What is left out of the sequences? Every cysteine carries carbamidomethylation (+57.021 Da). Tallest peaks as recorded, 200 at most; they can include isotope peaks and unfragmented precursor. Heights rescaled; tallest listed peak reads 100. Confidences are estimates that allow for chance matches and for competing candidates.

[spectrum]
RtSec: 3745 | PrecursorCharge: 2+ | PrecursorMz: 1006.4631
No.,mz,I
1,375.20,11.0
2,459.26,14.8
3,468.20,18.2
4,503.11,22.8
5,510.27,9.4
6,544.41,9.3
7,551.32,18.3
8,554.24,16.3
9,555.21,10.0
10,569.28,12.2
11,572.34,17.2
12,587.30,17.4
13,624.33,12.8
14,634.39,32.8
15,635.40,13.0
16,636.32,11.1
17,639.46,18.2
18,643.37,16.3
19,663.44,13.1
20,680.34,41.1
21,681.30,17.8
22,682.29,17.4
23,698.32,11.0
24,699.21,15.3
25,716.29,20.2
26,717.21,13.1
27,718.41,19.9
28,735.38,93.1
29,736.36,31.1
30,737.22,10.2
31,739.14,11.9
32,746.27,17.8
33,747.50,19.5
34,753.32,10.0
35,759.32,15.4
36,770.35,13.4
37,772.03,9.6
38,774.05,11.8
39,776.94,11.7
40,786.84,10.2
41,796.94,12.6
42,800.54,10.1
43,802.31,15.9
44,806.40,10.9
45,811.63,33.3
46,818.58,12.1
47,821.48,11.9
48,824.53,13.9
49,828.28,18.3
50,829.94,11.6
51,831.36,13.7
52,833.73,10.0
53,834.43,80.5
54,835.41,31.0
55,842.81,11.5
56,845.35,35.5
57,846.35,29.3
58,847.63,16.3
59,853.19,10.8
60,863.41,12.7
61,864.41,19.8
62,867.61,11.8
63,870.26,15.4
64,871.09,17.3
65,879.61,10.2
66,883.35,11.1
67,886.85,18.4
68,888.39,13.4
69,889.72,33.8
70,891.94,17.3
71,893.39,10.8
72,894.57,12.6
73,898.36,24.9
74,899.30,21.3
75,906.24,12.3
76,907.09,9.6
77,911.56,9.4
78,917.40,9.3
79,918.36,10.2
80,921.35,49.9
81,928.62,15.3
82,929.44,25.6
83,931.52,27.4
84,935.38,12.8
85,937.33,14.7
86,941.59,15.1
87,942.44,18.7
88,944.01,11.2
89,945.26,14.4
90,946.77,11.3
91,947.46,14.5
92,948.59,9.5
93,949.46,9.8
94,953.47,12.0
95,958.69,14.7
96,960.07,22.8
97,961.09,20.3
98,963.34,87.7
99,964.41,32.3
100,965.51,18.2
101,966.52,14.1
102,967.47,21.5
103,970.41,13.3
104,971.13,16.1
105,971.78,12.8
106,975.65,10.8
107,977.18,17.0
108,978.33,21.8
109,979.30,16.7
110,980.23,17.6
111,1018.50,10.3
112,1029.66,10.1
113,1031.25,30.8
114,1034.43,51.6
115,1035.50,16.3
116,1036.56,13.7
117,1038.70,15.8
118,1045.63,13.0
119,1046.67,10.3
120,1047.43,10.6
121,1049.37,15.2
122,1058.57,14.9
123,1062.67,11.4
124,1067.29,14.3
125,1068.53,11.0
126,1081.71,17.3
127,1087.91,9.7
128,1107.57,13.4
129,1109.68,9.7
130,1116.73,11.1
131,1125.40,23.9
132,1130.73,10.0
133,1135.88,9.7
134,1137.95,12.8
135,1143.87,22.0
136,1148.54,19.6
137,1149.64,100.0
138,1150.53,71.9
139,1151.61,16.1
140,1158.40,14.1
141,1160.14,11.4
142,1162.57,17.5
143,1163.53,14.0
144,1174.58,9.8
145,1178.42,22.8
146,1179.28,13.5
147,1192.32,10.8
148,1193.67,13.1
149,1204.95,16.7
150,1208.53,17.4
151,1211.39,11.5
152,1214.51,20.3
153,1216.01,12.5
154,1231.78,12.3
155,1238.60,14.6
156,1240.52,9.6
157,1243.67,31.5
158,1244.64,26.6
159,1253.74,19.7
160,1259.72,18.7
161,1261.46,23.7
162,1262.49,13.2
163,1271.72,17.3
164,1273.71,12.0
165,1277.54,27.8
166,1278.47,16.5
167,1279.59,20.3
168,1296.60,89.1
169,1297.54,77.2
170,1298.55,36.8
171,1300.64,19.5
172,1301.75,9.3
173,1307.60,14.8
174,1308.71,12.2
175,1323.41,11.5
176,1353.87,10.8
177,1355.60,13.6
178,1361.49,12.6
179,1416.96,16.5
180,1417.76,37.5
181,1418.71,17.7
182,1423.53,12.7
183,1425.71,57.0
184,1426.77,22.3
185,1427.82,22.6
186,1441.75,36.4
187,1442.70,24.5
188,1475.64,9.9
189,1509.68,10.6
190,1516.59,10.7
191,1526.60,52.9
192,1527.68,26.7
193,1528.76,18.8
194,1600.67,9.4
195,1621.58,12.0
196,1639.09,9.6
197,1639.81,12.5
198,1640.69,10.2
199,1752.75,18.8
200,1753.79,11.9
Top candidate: ENELTEFDAEVTMENLK
Assignment confidence: 99%
Precursor error: +1.2 ppm
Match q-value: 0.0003
Taxon: Trypanosoma cruzi
Fragment assignments: 634.39 (y5), 735.38 (y6), 834.43 (y7), 963.34 (y8), 1034.43 (y9), 1149.64 (y10), 1296.60 (y11), 1425.71 (y12), 1526.60 (y13), 1639.81 (y14), 587.30 (b5), 716.29 (b6), 863.41 (b7), 978.33 (b8), 1049.37 (b9), 1178.42 (b10), 1277.54 (b11), 1509.68 (b13), 1752.75 (b15), 468.20 (b4-H2O), 569.28 (b5-H2O), 698.32 (b6-H2O), 699.21 (b6-NH3), 845.35 (b7-H2O), 635.40 (y5 M+1), 736.36 (y6 M+1), 835.41 (y7 M+1), 964.41 (y8 M+1), 979.30 (b8 M+1), 1035.50 (y9 M+1), 1150.53 (y10 M+1), 1179.28 (b10 M+1), 1278.47 (b11 M+1), 1297.54 (y11 M+1), 1426.77 (y12 M+1), 1527.68 (y13 M+1), 1640.69 (y14 M+1), 1753.79 (b15 M+1)

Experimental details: The sample material stems from Trypanosoma cruzi Dm28c. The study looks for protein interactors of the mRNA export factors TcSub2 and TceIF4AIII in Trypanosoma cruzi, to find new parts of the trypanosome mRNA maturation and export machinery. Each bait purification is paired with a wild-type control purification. Recorded for this sample: strain: Dm28c; treatment: pull-down bait TcSub2. Proteins were proteolysed with trypsin. Run on LTQ Orbitrap XL ETD. The fragment scans are low resolution (about ±0.5 m/z).